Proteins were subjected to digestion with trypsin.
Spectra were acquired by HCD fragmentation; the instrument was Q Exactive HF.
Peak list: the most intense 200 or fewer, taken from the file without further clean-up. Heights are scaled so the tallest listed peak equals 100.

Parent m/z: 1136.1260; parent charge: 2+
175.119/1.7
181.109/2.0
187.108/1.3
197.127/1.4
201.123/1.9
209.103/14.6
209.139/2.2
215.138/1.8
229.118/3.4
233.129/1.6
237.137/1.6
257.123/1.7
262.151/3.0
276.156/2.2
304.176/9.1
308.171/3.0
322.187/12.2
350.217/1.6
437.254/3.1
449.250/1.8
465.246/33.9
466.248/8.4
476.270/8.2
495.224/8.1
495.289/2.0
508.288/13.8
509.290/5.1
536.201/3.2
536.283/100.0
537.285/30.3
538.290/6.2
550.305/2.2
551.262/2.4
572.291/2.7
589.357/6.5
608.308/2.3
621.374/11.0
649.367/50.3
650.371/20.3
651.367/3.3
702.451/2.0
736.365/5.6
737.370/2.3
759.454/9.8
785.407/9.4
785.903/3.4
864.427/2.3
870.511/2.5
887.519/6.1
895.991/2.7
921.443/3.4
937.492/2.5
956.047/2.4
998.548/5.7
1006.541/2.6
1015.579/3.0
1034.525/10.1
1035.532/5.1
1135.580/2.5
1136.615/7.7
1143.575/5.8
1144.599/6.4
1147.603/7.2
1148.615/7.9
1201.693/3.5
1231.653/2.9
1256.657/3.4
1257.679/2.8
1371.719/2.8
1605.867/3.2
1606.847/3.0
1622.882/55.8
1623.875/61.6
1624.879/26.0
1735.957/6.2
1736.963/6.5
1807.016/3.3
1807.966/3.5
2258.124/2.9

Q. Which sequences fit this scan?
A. DLVHAIPYYAIQQGLLTVEK
Confidence: confident

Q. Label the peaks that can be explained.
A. 536.283 b5+, 1623.875 y14+ isotope, 1622.882 y14+, 649.367 b6+, 465.246 b4+, 537.285 b5+ isotope, 1624.879 y14+ 2nd isotope, 650.371 b6+ isotope, 209.103 internal-HA, 508.288 a5+, 322.187 internal-HAI, 621.374 a6+, 759.454 y7+, 785.407 b14++, 466.248 b4+ isotope, 476.270 y4+, 495.224 internal-PYYA, 1736.963 y15+ isotope, 589.357 y5+, 538.290 b5+ 2nd isotope, 1735.957 y15+, 887.519 y8+, 1143.575 b10+, 998.548 b18++, 736.365 internal-PYYAIQ, 509.290 a5+ isotope, 1256.657 b11+, 229.118 b2+, 785.903 b14++ isotope, 1807.016 y16+, 1605.867 y14-NH3+, 437.254 a4+, 1015.579 y9+, 308.171 internal-VHA, 572.291 b10++, 737.370 internal-PYYAIQ isotope, 608.308 internal-PYYAI, 209.139 internal-VH-CO, 276.156 y2+, 702.451 y6+, 181.109 internal-HA-CO, 201.123 a2+, 215.138 internal-LT, 257.123 internal-QQ, 350.217 internal-LVH, 237.137 internal-VH, 197.127 internal-LT-H2O

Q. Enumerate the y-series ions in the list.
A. y2, y4, y5, y6, y7, y8, y9, y14, y15 and y16.

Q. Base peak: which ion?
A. Ion: b5+. m/z: 536.283. Corresponds to the first 5 residues (DLVHA), charge 1+.

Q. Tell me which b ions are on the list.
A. b2, b4, b5, b6, b10, b11, b14 and b18.